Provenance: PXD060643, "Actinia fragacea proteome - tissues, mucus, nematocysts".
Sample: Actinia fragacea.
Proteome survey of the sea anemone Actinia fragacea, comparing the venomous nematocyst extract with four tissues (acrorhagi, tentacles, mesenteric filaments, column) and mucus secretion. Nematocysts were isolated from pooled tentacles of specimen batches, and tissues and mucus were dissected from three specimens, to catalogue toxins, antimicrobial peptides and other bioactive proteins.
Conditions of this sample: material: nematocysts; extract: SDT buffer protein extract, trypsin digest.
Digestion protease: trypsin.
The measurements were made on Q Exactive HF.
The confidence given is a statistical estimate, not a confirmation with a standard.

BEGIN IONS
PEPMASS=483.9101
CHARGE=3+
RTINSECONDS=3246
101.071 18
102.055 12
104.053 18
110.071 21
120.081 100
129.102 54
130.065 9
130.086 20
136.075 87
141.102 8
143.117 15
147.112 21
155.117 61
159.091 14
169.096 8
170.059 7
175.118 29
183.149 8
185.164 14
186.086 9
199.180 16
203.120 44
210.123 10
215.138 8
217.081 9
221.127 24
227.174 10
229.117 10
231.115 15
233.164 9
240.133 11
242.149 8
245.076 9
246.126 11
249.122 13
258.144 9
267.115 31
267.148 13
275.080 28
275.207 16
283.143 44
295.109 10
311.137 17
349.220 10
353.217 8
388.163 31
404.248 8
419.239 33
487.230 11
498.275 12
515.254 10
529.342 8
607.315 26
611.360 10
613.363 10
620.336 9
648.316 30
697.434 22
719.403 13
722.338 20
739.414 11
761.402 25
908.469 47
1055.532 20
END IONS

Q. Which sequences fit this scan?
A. NC[+57.0215]IVQIDSTPFR 0.99

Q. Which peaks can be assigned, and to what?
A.
101.071: Q immonium
120.081: F immonium
175.118: y1
210.123: y3^2+
275.080: b2
388.163: b3
419.239: y3
487.230: b4
607.315: y5
722.338: y6

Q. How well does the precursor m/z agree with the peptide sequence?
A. Error in ppm: +0.2 (calculated m/z 483.9100).

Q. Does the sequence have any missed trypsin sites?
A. It has none.

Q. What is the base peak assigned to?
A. The annotation at m/z 120.081 is F immonium, which stands for the immonium ion of phenylalanine.